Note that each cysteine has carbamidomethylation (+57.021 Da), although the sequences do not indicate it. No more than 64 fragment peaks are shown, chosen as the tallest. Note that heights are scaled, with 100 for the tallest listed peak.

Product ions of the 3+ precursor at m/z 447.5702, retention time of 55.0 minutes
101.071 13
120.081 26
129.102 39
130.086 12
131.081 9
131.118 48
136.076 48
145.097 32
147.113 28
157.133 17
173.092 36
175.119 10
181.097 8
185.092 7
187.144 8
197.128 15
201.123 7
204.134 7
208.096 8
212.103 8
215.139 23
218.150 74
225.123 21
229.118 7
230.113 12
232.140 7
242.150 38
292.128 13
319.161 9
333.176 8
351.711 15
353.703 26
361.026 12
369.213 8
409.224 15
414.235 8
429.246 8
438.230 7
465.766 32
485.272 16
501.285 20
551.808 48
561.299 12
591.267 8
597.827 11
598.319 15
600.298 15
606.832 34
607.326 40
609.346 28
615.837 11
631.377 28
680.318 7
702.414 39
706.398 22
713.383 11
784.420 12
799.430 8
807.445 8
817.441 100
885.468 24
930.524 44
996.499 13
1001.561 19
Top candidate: EIYQTPPSLHR
Confidence: 90%
Next best: none found
Elemental formula: C60H93N17O18
Theoretical neutral mass: 1339.6884 Da
Precursor error: +0.2 ppm
Explained intensity: 15%
Cleavages seen: 4 of 10
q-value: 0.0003
Stretches of unproven order: E1-Q4, P7-H10
Peak identities: 101.071 immonium Q; 136.076 immonium Y; 175.119 y1; 215.139 a2; 225.123 b2-H2O; 353.703 y6(2+); 609.346 y5; 706.398 y6; 807.445 y7

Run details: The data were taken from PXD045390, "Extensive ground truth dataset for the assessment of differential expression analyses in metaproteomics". Digestion of the proteins employed trypsin. Instrument: Orbitrap Exploris 480 (fragmentation by HCD).